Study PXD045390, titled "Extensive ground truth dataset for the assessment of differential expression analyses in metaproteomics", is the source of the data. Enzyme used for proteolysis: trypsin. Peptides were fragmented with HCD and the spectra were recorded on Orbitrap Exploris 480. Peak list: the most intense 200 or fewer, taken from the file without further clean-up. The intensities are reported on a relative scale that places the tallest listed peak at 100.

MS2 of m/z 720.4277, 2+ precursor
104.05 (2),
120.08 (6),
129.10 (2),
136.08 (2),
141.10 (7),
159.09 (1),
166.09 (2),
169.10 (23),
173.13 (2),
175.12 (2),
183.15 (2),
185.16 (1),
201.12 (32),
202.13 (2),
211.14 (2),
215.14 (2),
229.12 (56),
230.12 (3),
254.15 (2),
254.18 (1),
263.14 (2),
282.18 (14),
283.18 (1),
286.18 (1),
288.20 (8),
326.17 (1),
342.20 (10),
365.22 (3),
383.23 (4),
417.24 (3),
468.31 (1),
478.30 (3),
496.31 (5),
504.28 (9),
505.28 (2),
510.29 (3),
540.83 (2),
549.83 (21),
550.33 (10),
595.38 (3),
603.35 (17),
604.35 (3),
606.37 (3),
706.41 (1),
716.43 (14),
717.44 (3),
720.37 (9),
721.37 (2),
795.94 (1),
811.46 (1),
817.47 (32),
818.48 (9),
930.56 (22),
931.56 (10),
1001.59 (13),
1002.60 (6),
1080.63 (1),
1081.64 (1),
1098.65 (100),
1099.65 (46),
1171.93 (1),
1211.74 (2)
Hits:
1. DLLPALTLVSEIR	0.99
Modifications: none; Elemental formula: C65H114N16O20; Theoretical neutral mass: 1438.8395 Da; Mass error: +0.9 ppm; Explained intensity: 91%; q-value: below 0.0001; Precursor neutral mass: 1438.841 Da; Residues the ladder does not order: D1-L2
Fragment matches: 1098.65 = y10+, 229.12 = b2+, 1099.65 = y10+ isotope, 817.47 = y7+, 201.12 = a2+, 169.10 = int(PA), 930.56 = y8+, 549.83 = y10++, 603.35 = y5+, 716.43 = y6+, 282.18 = int(LPA), 1001.59 = y9+, 342.20 = b3+, 931.56 = y8+ isotope, 550.33 = y10++ isotope, 504.28 = y4+, 818.48 = y7+ isotope, 288.20 = y2+, 141.10 = int(PA-CO), 1002.60 = y9+ isotope, 496.31 = int(PALTL), 383.23 = int(PALT), 717.44 = y6+ isotope, 510.29 = b5+, 595.38 = int(PALTLV), 604.35 = y5+ isotope, 417.24 = y3+, 606.37 = y11++, 230.12 = b2+ isotope, 202.13 = a2+ isotope, 540.83 = y10-H2O++, 505.28 = y4+ isotope, 183.15 = int(LP-CO), 175.12 = y1+, 215.14 = int(LT), 211.14 = int(LP), 1211.74 = y11+, 1080.63 = y10-H2O+, 1081.64 = y10-H2O+ isotope, 706.41 = b7-H2O+, 283.18 = int(LPA) isotope